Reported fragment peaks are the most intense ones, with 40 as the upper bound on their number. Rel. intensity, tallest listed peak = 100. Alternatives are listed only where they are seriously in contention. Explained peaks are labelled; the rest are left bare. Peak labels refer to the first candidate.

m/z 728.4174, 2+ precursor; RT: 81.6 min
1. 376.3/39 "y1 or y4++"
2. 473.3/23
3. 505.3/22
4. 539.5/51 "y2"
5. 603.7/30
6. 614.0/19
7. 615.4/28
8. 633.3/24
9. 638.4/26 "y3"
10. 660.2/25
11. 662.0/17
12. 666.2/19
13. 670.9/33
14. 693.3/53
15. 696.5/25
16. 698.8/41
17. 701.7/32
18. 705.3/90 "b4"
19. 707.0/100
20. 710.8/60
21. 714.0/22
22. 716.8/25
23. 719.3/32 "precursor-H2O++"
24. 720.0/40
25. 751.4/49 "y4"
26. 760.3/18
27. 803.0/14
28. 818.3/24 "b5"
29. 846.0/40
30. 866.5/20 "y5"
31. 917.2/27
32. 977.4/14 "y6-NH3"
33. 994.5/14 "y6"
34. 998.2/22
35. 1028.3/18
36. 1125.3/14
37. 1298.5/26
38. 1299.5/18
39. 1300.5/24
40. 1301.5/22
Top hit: [+229.1629]-TMQDIVYK[+229.1629]
Certainty: 0.99
Not ruled out: -
Chemical formula: C60[13C]8H112N12[15N]2O18S
Monoisotopic mass: 1454.8209 Da
Precursor error: -0.4 ppm
Share of listed intensity explained: 29%
Bonds covered: 5 of 7
Protein match: Polycomb group RING finger protein 3 (PCGF3, Q3KNV8)
Position in protein: 73-80
Organism: Homo sapiens
Neutral mass: 1454.820 Da
Stretches of unproven order: T1-M2, Y7-K8

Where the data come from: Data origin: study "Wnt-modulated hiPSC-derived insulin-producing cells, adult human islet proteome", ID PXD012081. Sample species: Homo sapiens. Conditions of this sample: run type: fraction series; material: hiPSC-derived pancreatic endocrine cells and adult pancreatic islets (mixed in TMT pool); extract: basic pH reversed-phase peptide fraction. Protease used: trypsin. Tandem mass spectra were obtained on Orbitrap Fusion by means of CID fragmentation. Low-resolution MS/MS; allow 0.5 m/z on fragment masses.